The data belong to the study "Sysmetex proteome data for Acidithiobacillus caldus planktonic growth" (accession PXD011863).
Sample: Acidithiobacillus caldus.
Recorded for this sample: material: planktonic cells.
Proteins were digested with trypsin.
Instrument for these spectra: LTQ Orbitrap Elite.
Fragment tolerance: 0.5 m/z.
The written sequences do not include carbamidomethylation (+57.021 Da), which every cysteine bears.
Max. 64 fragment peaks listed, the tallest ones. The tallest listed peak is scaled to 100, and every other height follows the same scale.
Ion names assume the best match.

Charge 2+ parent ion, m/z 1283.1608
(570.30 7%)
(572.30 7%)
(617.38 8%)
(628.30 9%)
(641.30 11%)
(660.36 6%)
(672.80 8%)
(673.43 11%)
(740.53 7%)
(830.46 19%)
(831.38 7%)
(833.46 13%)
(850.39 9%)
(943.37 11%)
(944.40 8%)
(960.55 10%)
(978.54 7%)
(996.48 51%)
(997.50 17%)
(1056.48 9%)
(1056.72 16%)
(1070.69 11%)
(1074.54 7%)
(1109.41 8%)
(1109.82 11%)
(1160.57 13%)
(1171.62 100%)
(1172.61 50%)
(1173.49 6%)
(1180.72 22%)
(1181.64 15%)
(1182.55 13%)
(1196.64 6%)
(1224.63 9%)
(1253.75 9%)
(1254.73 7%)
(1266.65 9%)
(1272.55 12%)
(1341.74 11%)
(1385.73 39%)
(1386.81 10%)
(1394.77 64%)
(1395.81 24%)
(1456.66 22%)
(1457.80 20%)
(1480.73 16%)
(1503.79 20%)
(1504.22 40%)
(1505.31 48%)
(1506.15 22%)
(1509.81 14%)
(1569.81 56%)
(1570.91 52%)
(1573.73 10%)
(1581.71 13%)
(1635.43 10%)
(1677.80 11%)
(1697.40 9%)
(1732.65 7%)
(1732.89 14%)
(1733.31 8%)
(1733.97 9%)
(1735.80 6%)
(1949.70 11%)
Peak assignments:
m/z 617.38: y5
m/z 833.46: y7
m/z 996.48: y8
m/z 1109.41: y9
m/z 1180.72: y10
m/z 1394.77: y12
m/z 1509.81: y13
m/z 1160.57: y20 2+
m/z 572.30: b5
m/z 830.46: b7
m/z 943.37: b8
m/z 1056.72: b9
m/z 1171.62: b10
m/z 1272.55: b11
m/z 1385.73: b12
m/z 1456.66: b13
m/z 1569.81: b14
m/z 1732.89: b15
m/z 978.54: y8-H2O
m/z 673.43: a6
m/z 831.38: b7 M+1
m/z 944.40: b8 M+1
m/z 997.50: y8 M+1
m/z 1172.61: b10 M+1
m/z 1181.64: y10 M+1
m/z 1386.81: b12 M+1
m/z 1395.81: y12 M+1
m/z 1457.80: b13 M+1
m/z 1570.91: b14 M+1
Candidate sequences:
- MNARVEELLDTIAIYSEELVEK (99%)
Modified residues: none | Formula: C112H185N27O39S | Precursor mass error: +1.0 ppm | Bonds covered: 12 of 21 | Precursor neutral mass: 2564.307 Da